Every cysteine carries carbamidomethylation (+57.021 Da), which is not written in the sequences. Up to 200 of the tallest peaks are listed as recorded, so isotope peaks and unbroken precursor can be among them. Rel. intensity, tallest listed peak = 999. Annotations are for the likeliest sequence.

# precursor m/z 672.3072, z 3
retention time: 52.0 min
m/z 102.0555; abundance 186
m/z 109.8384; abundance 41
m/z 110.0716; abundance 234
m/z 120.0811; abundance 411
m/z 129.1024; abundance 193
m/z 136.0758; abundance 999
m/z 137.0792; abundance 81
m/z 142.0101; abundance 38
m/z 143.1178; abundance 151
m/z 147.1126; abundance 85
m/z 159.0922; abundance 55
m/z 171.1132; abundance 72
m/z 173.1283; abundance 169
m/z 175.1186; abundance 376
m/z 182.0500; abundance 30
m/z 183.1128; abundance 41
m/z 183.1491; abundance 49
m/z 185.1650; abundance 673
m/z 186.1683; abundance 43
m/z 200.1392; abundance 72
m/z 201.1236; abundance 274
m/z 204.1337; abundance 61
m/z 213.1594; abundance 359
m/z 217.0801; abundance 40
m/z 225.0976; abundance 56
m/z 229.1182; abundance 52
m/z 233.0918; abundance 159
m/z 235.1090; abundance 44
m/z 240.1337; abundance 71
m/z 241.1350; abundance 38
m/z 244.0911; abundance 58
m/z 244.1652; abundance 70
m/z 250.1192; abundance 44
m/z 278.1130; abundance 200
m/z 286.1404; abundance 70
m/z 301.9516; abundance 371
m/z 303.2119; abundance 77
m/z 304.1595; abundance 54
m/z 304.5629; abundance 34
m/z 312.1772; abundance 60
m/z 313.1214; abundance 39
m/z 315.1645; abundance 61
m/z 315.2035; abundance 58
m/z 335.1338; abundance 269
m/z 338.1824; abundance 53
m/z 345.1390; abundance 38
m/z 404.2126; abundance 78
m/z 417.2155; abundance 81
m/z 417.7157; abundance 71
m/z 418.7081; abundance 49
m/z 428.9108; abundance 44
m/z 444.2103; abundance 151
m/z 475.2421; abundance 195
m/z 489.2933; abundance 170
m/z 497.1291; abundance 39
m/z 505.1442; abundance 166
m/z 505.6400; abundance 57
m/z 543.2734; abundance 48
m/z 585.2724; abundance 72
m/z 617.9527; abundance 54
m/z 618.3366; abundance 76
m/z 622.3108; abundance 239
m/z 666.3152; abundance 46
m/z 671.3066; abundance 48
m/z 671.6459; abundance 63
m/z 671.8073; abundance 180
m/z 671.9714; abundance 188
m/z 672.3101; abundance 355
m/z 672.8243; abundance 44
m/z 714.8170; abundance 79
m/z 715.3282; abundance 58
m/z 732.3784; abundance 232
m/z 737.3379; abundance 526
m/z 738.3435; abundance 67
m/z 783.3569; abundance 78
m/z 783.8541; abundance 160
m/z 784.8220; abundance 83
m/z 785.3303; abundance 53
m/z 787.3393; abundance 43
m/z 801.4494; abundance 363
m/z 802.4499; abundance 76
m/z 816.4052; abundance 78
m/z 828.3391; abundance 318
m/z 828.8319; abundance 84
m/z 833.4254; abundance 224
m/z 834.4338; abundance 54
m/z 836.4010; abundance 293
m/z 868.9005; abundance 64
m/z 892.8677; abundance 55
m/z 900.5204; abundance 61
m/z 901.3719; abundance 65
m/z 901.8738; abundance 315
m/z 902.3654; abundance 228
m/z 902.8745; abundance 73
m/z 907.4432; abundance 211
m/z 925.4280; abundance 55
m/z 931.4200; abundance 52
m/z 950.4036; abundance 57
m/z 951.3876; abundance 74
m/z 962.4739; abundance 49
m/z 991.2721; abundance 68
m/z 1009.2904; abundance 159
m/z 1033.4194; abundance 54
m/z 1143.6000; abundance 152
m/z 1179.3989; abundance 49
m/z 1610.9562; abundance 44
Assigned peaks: [(147.1126, "y1 +K"), (204.1337, "y2 +G"), (404.2126, "y4 +AE"), (787.3393, "y7 +MHD"), (784.8220, "y15^2"), (828.3391, "y16^2 +S"), (901.8738, "y17^2 +F"), (213.1594, "b2 +VL"), (129.1024, "y1-H2O"), (315.1645, "y3-H2O"), (892.8677, "y17-H2O^2"), (185.1650, "a2"), (102.0555, "imm. E"), (110.0716, "imm. H"), (120.0811, "imm. F"), (186.1683, "a2 isotope"), (785.3303, "y15^2 isotope")]
Leading candidate: VLFSGSDDGHVNMHDAEGK
How sure: fairly confident
Modifications: none | Mass error: +7.3 ppm | Cleavages seen: 7 of 18 | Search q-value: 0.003

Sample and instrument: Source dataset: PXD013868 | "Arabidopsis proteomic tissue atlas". The sample was prepared from Arabidopsis thaliana. Recorded for this sample: strain: Columbia-0; genotype: wild type. The peptides result from digestion with trypsin. Mass spectrometer Q Exactive HF, fragmentation HCD.